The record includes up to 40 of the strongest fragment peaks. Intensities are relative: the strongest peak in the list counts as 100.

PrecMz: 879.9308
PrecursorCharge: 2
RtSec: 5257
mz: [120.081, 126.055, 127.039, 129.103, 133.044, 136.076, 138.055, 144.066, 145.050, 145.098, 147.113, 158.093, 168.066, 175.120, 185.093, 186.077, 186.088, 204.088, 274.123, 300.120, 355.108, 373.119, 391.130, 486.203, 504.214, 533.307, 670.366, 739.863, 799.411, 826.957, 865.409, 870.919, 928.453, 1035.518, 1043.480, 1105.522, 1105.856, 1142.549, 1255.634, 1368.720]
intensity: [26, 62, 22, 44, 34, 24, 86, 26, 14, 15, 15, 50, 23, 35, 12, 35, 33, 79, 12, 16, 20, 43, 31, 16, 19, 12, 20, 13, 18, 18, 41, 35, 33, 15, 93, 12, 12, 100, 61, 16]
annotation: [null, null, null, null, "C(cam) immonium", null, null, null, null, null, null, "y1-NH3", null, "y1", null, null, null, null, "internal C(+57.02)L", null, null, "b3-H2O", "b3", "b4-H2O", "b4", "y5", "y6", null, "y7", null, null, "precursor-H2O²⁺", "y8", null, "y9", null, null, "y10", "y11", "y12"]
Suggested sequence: ETC(+57.02)LLVDEEHTSAVR, 99%
Mods: carbamidomethylation on C3 | Formula: C72H119N21O28S | Calculated mass: 1757.8254 Da | Precursor mass error: +12.3 ppm | Cleavages seen: 9 of 14 | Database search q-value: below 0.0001 | Source protein: Aminopeptidase (101743240, I3VR81) | Protein positions: 362-376 | Observed mass: 1757.847 Da

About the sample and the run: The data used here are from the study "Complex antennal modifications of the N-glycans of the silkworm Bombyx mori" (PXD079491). Sample source (organism): Bombyx mori. Recorded for this sample: extract: HILIC glycopeptide enrichment, trypsin in-solution digest. Proteolytic enzyme: trypsin. Note that the data were acquired on Q Exactive HF with HCD fragmentation.